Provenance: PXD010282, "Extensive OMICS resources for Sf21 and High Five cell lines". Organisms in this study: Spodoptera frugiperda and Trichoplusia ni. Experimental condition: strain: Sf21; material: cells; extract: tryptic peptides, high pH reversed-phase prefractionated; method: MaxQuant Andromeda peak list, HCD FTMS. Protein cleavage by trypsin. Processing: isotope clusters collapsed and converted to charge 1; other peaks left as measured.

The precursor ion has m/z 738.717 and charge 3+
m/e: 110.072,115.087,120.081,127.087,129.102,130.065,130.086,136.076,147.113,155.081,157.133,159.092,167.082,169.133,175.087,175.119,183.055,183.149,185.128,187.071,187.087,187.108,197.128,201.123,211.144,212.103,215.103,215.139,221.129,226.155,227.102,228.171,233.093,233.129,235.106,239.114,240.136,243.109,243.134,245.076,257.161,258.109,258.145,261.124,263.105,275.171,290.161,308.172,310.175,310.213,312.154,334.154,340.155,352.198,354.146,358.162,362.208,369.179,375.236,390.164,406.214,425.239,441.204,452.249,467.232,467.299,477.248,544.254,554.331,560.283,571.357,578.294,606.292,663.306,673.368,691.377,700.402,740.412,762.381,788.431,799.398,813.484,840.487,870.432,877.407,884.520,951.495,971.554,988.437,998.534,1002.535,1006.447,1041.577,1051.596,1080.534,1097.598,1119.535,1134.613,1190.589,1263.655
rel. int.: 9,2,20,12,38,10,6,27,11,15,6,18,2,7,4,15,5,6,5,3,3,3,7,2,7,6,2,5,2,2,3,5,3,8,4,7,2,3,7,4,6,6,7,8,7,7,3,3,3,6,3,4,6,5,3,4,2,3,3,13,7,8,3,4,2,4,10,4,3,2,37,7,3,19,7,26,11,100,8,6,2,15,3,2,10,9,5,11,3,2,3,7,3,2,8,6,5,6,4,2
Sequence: HTLPELPYEYSALEPVISR (prob. 0.99)
Modified residues: none
Molecular formula: C102H156N24O31
Monoisotopic mass: 2213.1368 Da
Intensity explained: 31%
Backbone bonds with an ion: 14 of 18
Neutral mass: 2213.129 Da
Stretches of unproven order: H1-T2, P4-E5, P15-V16, I17-S18
Annotated peaks: imm. H (110.07); imm. Y (136.08); y1 (175.12); b2 (239.11); int(PVI) (310.21); b3 (352.20); y3 (375.24); int(PYE) (390.16); y5-NH3 (554.33); b5-H2O (560.28); y5 (571.36); b5 (578.29); b6-H2O (673.37); b6 (691.38); y6 (700.40); b7 (788.43); y7 (813.48); y8 (884.52); b8 (951.50); y9 (971.55); b9 (1080.53); y10 (1134.61); y11 (1263.66)